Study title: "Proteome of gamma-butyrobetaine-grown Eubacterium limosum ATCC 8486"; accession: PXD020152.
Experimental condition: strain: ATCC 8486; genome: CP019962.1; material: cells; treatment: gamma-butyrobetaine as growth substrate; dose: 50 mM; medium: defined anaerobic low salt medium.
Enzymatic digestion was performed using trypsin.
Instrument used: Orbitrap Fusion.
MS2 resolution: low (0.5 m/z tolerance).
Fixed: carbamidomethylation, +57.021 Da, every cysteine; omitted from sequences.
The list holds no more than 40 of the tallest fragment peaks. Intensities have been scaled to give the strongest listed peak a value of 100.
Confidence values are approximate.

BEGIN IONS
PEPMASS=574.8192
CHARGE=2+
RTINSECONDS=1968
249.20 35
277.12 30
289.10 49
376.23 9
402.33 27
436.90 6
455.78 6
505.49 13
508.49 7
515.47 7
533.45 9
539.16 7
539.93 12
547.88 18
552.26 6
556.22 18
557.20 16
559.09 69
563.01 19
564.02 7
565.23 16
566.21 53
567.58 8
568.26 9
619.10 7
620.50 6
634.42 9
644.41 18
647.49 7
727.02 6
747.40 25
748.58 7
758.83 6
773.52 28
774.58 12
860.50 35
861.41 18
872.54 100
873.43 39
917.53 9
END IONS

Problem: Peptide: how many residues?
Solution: 10 amino acid residues.

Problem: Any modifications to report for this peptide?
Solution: No, nothing to report.

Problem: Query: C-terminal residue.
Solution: Arginine, R.

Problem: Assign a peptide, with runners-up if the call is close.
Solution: YIVEELLGGR - 99%

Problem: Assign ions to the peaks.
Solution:
- y3 +GGR, 289.10
- y4 +L, 402.33
- y5 +L, 515.47
- y6 +E, 644.41
- y7 +E, 773.52
- y8 +V, 872.54
- y8++, 436.90
- b2 +YI, 277.12
- b3 +V, 376.23
- b4 +E, 505.49
- b5 +E, 634.42
- b6 +L, 747.40
- b7 +L, 860.50
- b8 +G, 917.53
- a2, 249.20
- p-H2O++, 566.21
- b6 M+1, 748.58
- y7 M+1, 774.58
- b7 M+1, 861.41
- y8 M+1, 873.43

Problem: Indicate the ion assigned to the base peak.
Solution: The ion y8 accounts for m/z 872.54: the last 8 residues (VEELLGGR), charge 1+.

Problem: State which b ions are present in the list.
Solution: b2, b3, b4, b5, b6, b7 and b8.

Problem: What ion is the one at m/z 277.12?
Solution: m/z 277.12 = b2; the first 2 residues (YI), charge 1+.

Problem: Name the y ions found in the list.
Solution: y3, y4, y5, y6, y7 and y8.